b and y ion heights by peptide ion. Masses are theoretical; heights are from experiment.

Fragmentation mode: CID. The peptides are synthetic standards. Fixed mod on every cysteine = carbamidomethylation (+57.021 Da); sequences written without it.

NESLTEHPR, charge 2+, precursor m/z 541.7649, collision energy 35
908.411   0.01 "b8"
839.437   1.00 "y7"
811.358   0.43 "b7"
752.405   0.46 "y6"
674.299   0.05 "b6"
639.321   1.00 "y5"
484.743   0.16 "y8++"
444.209   0.03 "b4"
420.222   0.62 "y7++"
409.231   0.56 "y3"
376.706   0.02 "y6++"
331.125   0.14 "b3"
320.164   0.03 "y5++"
272.172   0.53 "y2"
244.093   0.39 "b2"
175.119   0.05 "y1"

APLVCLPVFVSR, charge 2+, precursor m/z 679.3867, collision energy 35
1189.676   0.09 "y10"
1096.622   0.05 "b10"
1076.592   0.29 "y9"
997.554   0.03 "b9"
977.524   1.00 "y8"
850.486   0.03 "b8"
817.493   0.31 "y7"
704.409   0.79 "y6"
654.364   0.31 "b6"
643.868   0.29 "y11++"
607.356   0.02 "y5"
595.342   0.04 "y10++"
541.280   0.09 "b5"
538.800   0.03 "y9++"
508.288   0.07 "y4"
489.266   0.02 "y8++"
381.250   0.18 "b4"
361.219   0.03 "y3"
282.181   0.11 "b3"
262.151   0.04 "y2"

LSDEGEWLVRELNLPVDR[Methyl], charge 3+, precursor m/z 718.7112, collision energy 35
1654.844   0.01 "b14"
1314.632   0.04 "b11"
1185.590   0.01 "b10"
1029.489   0.12 "b9"
1021.021   0.38 "y17++"
983.499   0.04 "b17++"
977.505   0.84 "y16++"
969.536   0.14 "y8"
930.420   0.07 "b8"
925.986   0.02 "b16++"
919.992   0.22 "y15++"
855.470   0.51 "y14++"
840.494   0.05 "y7"
827.925   0.92 "b14++"
826.960   0.13 "y13++"
817.336   0.04 "b7"
771.383   0.48 "b13++"
762.438   0.48 "y12++"
727.410   0.58 "y6"
669.399   0.13 "y11++"
657.820   0.41 "b11++"
631.257   0.07 "b6"
613.367   0.53 "y5"
593.299   0.11 "b10++"
563.322   0.47 "y9++"
502.214   0.02 "b5"
500.283   1.00 "y4"
485.272   0.01 "y8++"
445.193   0.04 "b4"
403.230   0.02 "y3"
364.208   0.02 "y6++"
316.150   0.02 "b3"
304.162   0.01 "y2"
250.645   0.03 "y4++"

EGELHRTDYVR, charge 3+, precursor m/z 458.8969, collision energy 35
530.288   0.25 "y8++"
473.746   1.00 "y7++"
437.251   0.75 "y3"
405.217   0.75 "y6++"

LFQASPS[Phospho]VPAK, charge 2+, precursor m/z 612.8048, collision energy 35
1111.518   0.02 "y10"
1078.497   0.08 "b10"
1007.460   0.02 "b9"
964.450   0.09 "y9"
910.407   0.15 "b8"
836.391   0.68 "y8"
811.339   0.03 "b7"
765.354   0.60 "y7"
678.322   1.00 "y6"
644.340   0.05 "b6"
581.269   0.64 "y5"
556.263   0.66 "y10++"
547.287   0.85 "b5"
482.729   0.84 "y9++"
460.255   0.44 "b4"
418.699   0.02 "y8++"
414.271   0.12 "y4"
389.218   0.40 "b3"
383.181   0.11 "y7++"
339.665   0.20 "y6++"
315.203   0.92 "y3"
261.160   0.21 "b2"
218.150   0.03 "y2"

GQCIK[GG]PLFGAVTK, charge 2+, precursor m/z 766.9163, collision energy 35
1386.720   0.02 "b12"
1347.745   0.04 "y11"
1285.672   0.04 "b11"
1187.715   0.12 "y10"
1186.604   0.02 "b10"
1115.567   0.01 "b9"
1074.631   0.38 "y9"
1058.545   0.07 "b8"
911.477   0.04 "b7"
832.493   1.00 "y8"
798.393   0.01 "b6"
738.406   0.09 "y12++"
735.440   0.04 "y7"
701.340   0.36 "b5"
693.864   0.02 "b12++"
674.376   0.44 "y11++"
643.340   0.03 "b11++"
622.356   0.08 "y6"
594.361   0.03 "y10++"
558.287   0.03 "b9++"
537.819   0.04 "y9++"
475.287   0.10 "y5"
459.202   0.08 "b4"
456.242   0.02 "b7++"
418.266   0.02 "y4"
368.224   0.09 "y7++"
347.229   0.03 "y3"
346.118   0.13 "b3"
311.682   0.01 "y6++"
248.160   0.02 "y2"

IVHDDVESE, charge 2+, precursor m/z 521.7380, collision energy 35
895.416   0.41 "b8"
830.316   0.03 "y7"
808.384   1.00 "b7"
679.341   0.23 "b6"
580.273   0.04 "b5"
578.230   0.03 "y5"
465.246   0.19 "b4"
463.203   0.12 "y4"
448.211   0.20 "b8++"
415.662   0.02 "y7++"
404.695   0.06 "b7++"
364.135   0.05 "y3"
350.219   0.02 "b3"
235.092   0.43 "y2"
233.126   0.01 "b4++"
213.160   0.02 "b2"
148.060   0.02 "y1"

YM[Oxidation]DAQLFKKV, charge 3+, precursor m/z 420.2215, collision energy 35
833.524   0.01 "y7"
738.313   0.02 "b6"
634.429   0.11 "y5"
625.229   0.10 "b5"
571.289   0.22 "b9++"
548.297   0.73 "y9++"
521.345   0.16 "y4"
507.242   0.02 "b8++"
497.170   0.04 "b4"
474.779   1.00 "y8++"
426.133   0.04 "b3"
381.747   0.05 "y6++"
374.276   0.06 "y3"
317.718   0.05 "y5++"
311.106   0.12 "b2"
261.176   0.04 "y4++"
246.181   0.07 "y2"

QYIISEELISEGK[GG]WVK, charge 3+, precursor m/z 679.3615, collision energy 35
1173.663   0.01 "y9"
1089.583   0.02 "b9"
1060.579   0.07 "y8"
976.499   0.04 "b8"
954.509   0.07 "y15++"
947.495   0.41 "y7"
945.486   0.04 "b15++"
895.952   0.04 "b14++"
872.978   0.18 "y14++"
863.415   0.02 "b7"
860.462   0.15 "y6"
816.436   0.42 "y13++"
802.912   0.07 "b13++"
759.894   1.00 "y12++"
734.372   0.01 "b6"
731.420   0.26 "y5"
716.378   0.18 "y11++"
651.856   0.12 "y10++"
605.329   0.03 "b5"
587.335   0.10 "y9++"
530.793   0.15 "y8++"
518.297   0.01 "b4"
474.251   0.21 "y7++"
432.261   0.11 "y3"
430.735   0.02 "y6++"
405.213   0.03 "b3"
366.214   0.02 "y5++"
292.129   0.03 "b2"
246.181   0.04 "y2"
216.634   0.01 "y3++"